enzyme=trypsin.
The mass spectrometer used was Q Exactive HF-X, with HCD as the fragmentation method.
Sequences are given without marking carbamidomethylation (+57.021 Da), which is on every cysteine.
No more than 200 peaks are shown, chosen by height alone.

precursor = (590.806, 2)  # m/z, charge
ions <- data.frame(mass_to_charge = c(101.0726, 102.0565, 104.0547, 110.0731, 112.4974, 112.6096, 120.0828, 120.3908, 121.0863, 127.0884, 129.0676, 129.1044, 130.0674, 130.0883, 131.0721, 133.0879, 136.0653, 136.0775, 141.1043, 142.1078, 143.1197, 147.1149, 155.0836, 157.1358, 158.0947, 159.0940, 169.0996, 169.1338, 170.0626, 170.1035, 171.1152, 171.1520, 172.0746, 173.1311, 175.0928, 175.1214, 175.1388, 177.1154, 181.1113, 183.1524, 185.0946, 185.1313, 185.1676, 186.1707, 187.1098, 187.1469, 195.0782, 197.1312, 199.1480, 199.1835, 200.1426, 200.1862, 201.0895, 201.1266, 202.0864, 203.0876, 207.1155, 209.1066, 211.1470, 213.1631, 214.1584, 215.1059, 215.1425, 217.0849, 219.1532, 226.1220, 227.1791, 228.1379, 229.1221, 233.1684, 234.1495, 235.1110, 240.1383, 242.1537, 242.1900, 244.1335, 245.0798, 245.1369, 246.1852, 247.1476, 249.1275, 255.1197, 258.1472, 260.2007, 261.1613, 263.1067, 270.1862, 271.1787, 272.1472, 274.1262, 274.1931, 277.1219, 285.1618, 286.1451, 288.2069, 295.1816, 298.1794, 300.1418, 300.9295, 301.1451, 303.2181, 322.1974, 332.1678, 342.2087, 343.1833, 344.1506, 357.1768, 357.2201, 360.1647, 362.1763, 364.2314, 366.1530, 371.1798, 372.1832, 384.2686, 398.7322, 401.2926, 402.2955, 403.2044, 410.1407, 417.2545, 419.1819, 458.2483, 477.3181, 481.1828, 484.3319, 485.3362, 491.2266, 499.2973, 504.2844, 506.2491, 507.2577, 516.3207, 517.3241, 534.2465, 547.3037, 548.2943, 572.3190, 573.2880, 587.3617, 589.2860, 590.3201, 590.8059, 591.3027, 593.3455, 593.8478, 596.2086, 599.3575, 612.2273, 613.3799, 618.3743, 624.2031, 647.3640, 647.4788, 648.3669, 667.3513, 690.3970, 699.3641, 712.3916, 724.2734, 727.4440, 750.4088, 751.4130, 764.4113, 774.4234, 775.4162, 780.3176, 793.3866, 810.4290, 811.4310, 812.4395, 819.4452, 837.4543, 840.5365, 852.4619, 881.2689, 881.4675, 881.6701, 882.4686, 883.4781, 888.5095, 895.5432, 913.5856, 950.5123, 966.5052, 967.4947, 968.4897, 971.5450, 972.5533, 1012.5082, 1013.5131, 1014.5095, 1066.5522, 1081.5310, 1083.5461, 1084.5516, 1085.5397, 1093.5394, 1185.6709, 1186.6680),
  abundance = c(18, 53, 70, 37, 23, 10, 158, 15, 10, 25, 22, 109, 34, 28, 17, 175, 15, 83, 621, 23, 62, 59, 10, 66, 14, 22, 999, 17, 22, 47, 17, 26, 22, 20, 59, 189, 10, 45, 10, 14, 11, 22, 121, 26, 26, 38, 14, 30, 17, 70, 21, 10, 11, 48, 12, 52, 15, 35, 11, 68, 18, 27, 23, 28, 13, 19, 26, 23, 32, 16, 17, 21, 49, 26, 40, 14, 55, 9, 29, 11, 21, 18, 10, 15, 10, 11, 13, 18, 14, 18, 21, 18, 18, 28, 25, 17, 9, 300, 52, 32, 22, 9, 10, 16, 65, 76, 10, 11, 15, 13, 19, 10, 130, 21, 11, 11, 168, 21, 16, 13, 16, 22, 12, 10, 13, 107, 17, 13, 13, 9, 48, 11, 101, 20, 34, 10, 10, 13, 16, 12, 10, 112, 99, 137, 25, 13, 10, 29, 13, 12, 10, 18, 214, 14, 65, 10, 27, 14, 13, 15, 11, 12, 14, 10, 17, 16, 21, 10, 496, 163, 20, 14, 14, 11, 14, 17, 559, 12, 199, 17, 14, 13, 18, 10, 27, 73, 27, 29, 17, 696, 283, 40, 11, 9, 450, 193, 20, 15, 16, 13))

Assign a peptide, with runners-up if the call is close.
PAMAYMDIIR
How sure: 99%

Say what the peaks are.
104.0547  imm. M
136.0775  imm. Y
141.1043  a2
142.1078  a2 isotope
158.0947  y1-NH3
169.0996  b2
170.1035  b2 isotope
175.0928  int(AM-CO)
175.1214  y1
199.1835  int(II-CO)
200.1862  int(II-CO) isotope
201.1266  int(DI-CO)
203.0876  int(AM)
207.1155  int(AY-CO)
227.1791  int(II)
229.1221  int(DI)
235.1110  int(AY)
271.1787  y2-NH3
272.1472  a3
274.1262  int(AMA)
288.2069  y2
300.1418  b3
301.1451  b3 isotope
342.2087  int(DII)
343.1833  a4
360.1647  int(MDI)
366.1530  int(MAY)
371.1798  b4
372.1832  b4 isotope
384.2686  y3-NH3
401.2926  y3
402.2955  y3 isotope
410.1407  int(YMD)
481.1828  int(AYMD)
499.2973  y4-NH3
506.2491  a5
516.3207  y4
517.3241  y4 isotope
534.2465  b5
590.8059  parent++
591.3027  parent++ isotope
647.3640  y5
648.3669  y5 isotope
780.3176  b7
810.4290  y6
811.4310  y6 isotope
812.4395  y6 2nd isotope
881.4675  y7
882.4686  y7 isotope
883.4781  y7 2nd isotope
1012.5082  y8
1013.5131  y8 isotope
1014.5095  y8 2nd isotope
1083.5461  y9
1084.5516  y9 isotope